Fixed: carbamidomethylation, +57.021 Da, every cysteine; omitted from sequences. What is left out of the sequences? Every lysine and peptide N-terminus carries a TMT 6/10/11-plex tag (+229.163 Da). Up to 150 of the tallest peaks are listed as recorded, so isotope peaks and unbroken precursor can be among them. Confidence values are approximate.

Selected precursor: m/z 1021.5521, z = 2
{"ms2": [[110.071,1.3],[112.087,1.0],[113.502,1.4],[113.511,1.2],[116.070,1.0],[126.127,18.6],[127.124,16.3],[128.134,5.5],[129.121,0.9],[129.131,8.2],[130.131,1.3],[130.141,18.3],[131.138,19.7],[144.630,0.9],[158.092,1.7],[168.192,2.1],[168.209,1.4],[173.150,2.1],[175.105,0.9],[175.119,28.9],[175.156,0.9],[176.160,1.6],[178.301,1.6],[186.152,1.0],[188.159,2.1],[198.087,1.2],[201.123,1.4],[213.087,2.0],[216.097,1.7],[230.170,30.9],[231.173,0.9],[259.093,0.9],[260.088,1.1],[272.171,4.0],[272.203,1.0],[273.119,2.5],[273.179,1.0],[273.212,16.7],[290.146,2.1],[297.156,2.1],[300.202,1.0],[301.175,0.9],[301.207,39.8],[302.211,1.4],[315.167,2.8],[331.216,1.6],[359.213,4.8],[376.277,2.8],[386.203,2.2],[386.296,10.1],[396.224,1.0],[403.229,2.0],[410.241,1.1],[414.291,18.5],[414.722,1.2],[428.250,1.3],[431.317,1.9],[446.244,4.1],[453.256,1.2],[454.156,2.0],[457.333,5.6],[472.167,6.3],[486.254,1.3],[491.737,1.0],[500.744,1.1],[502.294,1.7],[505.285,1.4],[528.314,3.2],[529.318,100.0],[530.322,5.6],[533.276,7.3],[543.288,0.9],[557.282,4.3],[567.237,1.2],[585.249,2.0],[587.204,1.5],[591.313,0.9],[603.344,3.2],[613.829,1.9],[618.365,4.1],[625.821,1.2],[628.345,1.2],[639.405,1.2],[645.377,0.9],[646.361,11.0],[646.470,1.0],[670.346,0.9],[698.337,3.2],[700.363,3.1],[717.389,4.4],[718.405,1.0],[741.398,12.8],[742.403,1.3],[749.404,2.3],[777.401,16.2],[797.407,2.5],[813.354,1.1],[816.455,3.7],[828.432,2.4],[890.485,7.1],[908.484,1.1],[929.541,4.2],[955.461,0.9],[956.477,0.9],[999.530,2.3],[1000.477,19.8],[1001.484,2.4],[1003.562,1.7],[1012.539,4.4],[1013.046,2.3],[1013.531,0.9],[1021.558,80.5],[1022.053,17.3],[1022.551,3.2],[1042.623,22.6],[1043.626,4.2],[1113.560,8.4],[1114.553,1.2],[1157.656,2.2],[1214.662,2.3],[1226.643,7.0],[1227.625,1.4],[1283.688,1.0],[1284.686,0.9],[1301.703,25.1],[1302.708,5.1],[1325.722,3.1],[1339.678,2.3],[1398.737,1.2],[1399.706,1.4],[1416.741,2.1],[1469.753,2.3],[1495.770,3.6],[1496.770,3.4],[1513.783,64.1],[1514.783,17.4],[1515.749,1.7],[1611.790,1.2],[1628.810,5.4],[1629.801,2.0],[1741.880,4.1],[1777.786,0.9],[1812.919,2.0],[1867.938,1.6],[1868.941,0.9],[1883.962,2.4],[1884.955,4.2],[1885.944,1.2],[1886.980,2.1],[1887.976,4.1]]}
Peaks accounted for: 175.119 [y1]; 290.146 [y2]; 403.229 [y3]; 502.294 [y4]; 603.344 [y5]; 717.389 [y6]; 816.455 [y7]; 929.541 [y8]; 1042.623 [y9]; 1157.656 [y10]; 1214.662 [y11]; 1301.703 [y12]; 1416.741 [y13]; 1513.783 [y14]; 1628.810 [y15]; 1741.880 [y16]; 301.207 [b1]; 414.291 [b2]; 529.318 [b3]; 741.398 [b5]; 828.432 [b6]; 1000.477 [b8]; 1113.560 [b9]; 1226.643 [b10]; 1325.722 [b11]; 158.092 [y1-NH3]; 273.119 [y2-NH3]; 386.203 [y3-NH3]; 700.363 [y6-NH3]; 1283.688 [y12-H2O]; 1399.706 [y13-NH3]; 1495.770 [y14-H2O]; 1611.790 [y15-NH3]; 273.212 [a1]; 386.296 [a2]; 1012.539 [precursor-H2O²⁺]; 198.087 [internal-NT-H2O]; 201.123 [internal-TV]; 213.087 [internal-DP]; 216.097 [internal-NT]; 260.088 [internal-DSG]; 297.156 [internal-VNT-H2O]; 315.167 [internal-VNT]; 428.250 [internal-LVNT]; 472.167 [internal-PDSGD]; 585.249 [internal-PDSGDI]; 112.087 [R-NH3 immonium]; 230.170 [intact tag]; 126.127 [reporter]; 127.124 [reporter]; 128.134 [reporter]; 129.131 [reporter]; 130.131 [reporter]; 130.141 [reporter]; 131.138 [reporter]; 231.173 [intact tag isotope]; 302.211 [b1 isotope]; 530.322 [b3 isotope]; 742.403 [b5 isotope]; 1001.484 [b8 isotope]; 1013.046 [precursor-H2O²⁺ isotope]; 1043.626 [y9 isotope]; 1284.686 [y12-H2O isotope]; 1302.708 [y12 isotope]; 1496.770 [y14-H2O isotope]; 1514.783 [y14 isotope]; 1629.801 [y15 isotope]
Rank 1: AIDPDSGDILVNTVLDR
Match confidence: 99%
Other contenders: none found
PTMs: only the fixed ones
Share of listed intensity explained: 69%
Cleavages seen: 16 of 16
Residues whose order the peaks leave open: none

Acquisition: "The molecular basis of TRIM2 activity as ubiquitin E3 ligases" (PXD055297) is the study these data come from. The study's record names Homo sapiens and Mus musculus. The study identifies ubiquitination substrates of the E3 ligase TRIM2 with ubiquitin-specific proximity labelling and TMT proteomics in transfected HEK293-T cells, maps TMEM106B ubiquitination sites and interactors, and profiles the full proteome of wild type versus TRIM2/TRIM3 double knockout mouse stem cell-derived neurons. The proteins underwent trypsin digestion. The data were collected using HCD fragmentation.